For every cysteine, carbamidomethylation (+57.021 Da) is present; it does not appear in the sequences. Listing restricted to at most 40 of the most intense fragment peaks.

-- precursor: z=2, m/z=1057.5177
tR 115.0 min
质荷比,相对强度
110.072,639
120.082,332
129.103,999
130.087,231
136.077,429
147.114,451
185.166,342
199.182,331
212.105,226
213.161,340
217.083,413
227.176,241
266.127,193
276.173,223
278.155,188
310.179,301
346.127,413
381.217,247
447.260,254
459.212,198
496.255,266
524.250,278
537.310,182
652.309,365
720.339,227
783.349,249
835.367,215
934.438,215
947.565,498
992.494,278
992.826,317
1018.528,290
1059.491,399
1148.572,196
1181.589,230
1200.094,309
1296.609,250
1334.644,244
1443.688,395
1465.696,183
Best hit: LLSEEVFDYSQDQLTQAK, 90%
Modified residues: none
Chemical formula: C93H144N22O34
Calculated mass: 2113.0215 Da
Intensity explained: 40%
Backbone bonds with an ion: 7 of 17
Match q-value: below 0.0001
From protein: Exportin (CRM1, A0A1D8PRR9)
Protein positions: 161-178
Measured neutral mass: 2113.021 Da
Order taken from the database: S3-V6, S10-L14, T15-A17
Assignments:
ion	m/z
immonium F	120.082
y1-H2O	129.103
y1-NH3	130.087
immonium Y	136.077
y1	147.114
a2	199.182
b2	227.176
internal-SEE	346.127
y4	447.260
internal-LSEE	459.212
y9	1018.528
y10	1181.589
y11	1296.609
y12	1443.688

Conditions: Sample species: Candida albicans. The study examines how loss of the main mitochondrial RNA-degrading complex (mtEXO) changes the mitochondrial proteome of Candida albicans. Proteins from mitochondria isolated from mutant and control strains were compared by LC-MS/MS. Sample conditions: material: isolated mitochondria; extract: FASP trypsin digest. The sample was digested using trypsin. Peptides were fragmented with HCD and the spectra were recorded on LTQ Orbitrap Elite.